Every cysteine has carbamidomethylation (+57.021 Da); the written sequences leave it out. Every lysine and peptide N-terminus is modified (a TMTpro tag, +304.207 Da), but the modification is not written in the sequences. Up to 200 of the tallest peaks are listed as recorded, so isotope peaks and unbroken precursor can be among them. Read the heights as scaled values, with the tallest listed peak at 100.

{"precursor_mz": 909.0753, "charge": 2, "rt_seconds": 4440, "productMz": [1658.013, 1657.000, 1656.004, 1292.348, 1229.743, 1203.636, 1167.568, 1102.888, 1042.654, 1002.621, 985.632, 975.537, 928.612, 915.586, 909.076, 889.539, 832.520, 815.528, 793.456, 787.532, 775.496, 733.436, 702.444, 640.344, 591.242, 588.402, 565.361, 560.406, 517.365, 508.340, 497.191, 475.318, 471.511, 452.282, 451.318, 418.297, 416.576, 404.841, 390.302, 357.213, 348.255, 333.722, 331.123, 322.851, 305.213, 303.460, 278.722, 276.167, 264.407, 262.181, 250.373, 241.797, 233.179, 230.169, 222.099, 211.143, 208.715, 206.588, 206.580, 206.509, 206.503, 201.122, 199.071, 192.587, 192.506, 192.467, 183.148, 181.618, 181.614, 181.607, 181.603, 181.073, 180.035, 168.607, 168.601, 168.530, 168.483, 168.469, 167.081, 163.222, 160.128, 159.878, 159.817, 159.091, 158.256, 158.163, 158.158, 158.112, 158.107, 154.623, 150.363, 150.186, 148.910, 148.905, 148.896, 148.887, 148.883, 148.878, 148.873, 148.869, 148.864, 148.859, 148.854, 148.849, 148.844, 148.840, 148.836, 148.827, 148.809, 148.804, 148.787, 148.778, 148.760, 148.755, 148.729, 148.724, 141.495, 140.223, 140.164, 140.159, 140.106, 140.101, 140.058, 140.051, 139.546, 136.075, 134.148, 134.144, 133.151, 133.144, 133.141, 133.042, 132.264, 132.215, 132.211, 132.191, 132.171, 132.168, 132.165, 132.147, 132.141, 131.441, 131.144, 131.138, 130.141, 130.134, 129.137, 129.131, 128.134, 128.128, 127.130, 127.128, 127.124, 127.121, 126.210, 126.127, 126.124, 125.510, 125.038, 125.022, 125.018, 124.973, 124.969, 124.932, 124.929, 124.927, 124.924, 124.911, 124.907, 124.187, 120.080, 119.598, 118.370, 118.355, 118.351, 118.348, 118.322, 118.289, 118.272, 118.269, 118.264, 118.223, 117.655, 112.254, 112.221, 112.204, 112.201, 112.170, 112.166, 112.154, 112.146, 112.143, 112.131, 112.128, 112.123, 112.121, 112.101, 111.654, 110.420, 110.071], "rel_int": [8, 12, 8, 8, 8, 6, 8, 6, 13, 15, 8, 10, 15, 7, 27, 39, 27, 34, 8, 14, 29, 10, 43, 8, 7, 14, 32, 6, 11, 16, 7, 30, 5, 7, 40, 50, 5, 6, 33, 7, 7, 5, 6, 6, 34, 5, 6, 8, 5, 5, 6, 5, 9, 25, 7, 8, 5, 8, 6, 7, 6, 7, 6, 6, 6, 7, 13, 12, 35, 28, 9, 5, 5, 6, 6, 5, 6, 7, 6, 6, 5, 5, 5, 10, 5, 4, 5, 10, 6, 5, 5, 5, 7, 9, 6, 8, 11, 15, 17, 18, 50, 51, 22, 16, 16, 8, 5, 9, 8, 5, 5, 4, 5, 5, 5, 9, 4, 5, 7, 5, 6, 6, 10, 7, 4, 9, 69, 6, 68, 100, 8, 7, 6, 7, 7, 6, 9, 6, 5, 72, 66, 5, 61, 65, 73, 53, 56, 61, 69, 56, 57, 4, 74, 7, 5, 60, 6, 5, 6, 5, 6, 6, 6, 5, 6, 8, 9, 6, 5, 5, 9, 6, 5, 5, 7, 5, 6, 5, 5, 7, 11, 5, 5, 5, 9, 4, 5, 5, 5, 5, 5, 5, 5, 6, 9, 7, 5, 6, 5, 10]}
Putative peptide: LGINLLGGPLGGK (confidence 0.99)
PTMs: only the fixed ones
Chemical formula: C71[13C]14H147N17[15N]4O21
Theoretical neutral mass: 1816.1431 Da
Precursor error: -3.9 ppm
Explained intensity: 57%
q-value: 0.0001
Residues whose order the peaks leave open: P9-L10
Fragment matches: 126.124 -> reporter ion | 126.127 -> reporter ion | 127.121 -> reporter ion | 127.124 -> reporter ion | 127.128 -> reporter ion | 127.130 -> reporter ion | 128.128 -> reporter ion | 128.134 -> reporter ion | 129.131 -> reporter ion | 129.137 -> reporter ion | 130.134 -> reporter ion | 130.141 -> reporter ion | 131.138 -> reporter ion | 131.144 -> reporter ion | 132.141 -> reporter ion | 132.147 -> reporter ion | 133.141 -> reporter ion | 133.144 -> reporter ion | 133.151 -> reporter ion | 134.144 -> reporter ion | 134.148 -> reporter ion | 305.213 -> whole tag | 390.302 -> a_1+ | 418.297 -> b_1+ | 451.318 -> y_1+ | 475.318 -> b_2+ | 508.340 -> y_2+ | 560.406 -> a_3+ | 565.361 -> y_3+ | 588.402 -> b_3+ | 702.444 -> b_4+ | 775.496 -> y_5+ | 787.532 -> a_5+ | 815.528 -> b_5+ | 832.520 -> y_6+ | 889.539 -> y_7+ | 909.076 -> precursor++ | 928.612 -> b_6+ | 985.632 -> b_7+ | 1002.621 -> y_8+ | 1042.654 -> b_8+ | 1229.743 -> y_10+

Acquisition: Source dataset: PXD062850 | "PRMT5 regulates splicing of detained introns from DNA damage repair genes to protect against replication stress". Sampled organism(s): Homo sapiens. Proteolysis was carried out with trypsin. MS instrument: Orbitrap Eclipse | fragmentation: HCD.